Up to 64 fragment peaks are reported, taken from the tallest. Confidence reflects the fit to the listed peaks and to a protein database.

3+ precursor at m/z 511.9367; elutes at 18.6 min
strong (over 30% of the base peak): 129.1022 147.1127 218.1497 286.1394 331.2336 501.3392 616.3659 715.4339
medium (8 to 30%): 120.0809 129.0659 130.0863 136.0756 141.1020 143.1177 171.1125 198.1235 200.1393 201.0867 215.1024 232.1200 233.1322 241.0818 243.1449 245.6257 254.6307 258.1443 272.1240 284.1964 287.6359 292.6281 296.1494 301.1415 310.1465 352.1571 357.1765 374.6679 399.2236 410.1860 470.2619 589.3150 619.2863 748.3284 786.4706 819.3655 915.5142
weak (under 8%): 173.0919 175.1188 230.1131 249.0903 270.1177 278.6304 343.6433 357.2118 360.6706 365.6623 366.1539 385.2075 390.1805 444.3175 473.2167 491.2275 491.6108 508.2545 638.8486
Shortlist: {"[Carbamidomethyl]-GKM[Oxidation]TQEAVDGILAK": "35%", "GK[Carbamidomethyl]M[Oxidation]TQEAVDGILAK": "35%", "other": "30%"}
Same sequence; the site is what is uncertain.
Precursor neutral mass: 1532.788 Da
Labelled peaks under the best match: {"616.3659": "y6", "129.1022": "y1-18", "218.1497": "y2", "331.2336": "y3", "501.3392": "y5", "715.4339": "y7", "286.1394": "internal AVD", "147.1127": "y1", "786.4706": "y8", "374.6679": "b6(2+)", "243.1449": "b2", "143.1177": "internal AV-28", "130.0863": "y1-17", "399.2236": "internal DGIL", "915.5142": "y9", "819.3655": "b7", "619.2863": "b5", "284.1964": "internal GIL", "310.1465": "b5(2+)", "748.3284": "b6", "171.1125": "internal AV", "410.1860": "b7(2+)", "200.1393": "y2-18", "201.0867": "internal EA", "215.1024": "internal VD", "301.1415": "b5-18(2+)", "272.1240": "internal VDG", "385.2075": "internal VDGI", "390.1805": "b3", "366.1539": "b6-17(2+)", "491.2275": "b4", "249.0903": "internal M[Oxidation]T", "173.0919": "internal EA-28", "473.2167": "b4-18", "444.3175": "y4", "365.6623": "b6-18(2+)", "230.1131": "internal TQ"}

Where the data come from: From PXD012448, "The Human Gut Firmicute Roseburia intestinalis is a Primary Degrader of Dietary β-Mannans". The sample under study is from Roseburia intestinalis L1-82. Recorded for this sample: strain: L1-82; genome: PRJNA30005; medium: YCFA with 0.5% glucose; time: mid-exponential phase. Protease: trypsin. MS2 spectra: HCD, acquired on Q Exactive.